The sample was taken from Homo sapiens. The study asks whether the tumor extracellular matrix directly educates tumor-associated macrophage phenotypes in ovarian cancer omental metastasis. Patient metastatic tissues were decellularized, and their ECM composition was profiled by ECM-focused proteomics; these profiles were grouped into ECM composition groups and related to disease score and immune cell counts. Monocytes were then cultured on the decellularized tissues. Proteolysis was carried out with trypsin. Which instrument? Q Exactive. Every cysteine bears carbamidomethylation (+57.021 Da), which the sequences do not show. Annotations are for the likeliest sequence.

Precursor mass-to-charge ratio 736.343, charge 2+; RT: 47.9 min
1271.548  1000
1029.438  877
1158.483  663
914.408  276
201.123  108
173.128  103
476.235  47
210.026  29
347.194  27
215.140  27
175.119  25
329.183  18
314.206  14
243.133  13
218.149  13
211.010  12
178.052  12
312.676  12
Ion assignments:
- 218.149: y2
- 347.194: y3
- 476.235: y4
- 914.408: y8
- 1029.438: y9
- 1158.483: y10
- 1271.548: y11
- 201.123: b2
- 314.206: b3
- 329.183: y3-H2O
- 173.128: a2
- 215.140: int(LE-CO)
- 243.133: int(LE)
Match: TVLEN(+0.98)STSYEEAK, 0.99
PTMs: deamidation on N5
Chemical formula: C62H98N14O27
Monoisotopic mass: 1470.6726 Da
Intensity explained: 97%
Backbone bonds with an ion: 7 of 12
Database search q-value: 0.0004
Protein: Acid ceramidase (ASAH1, Q13510)
Residues: 255-267
Species: Homo sapiens
Precursor neutral mass: 1470.671 Da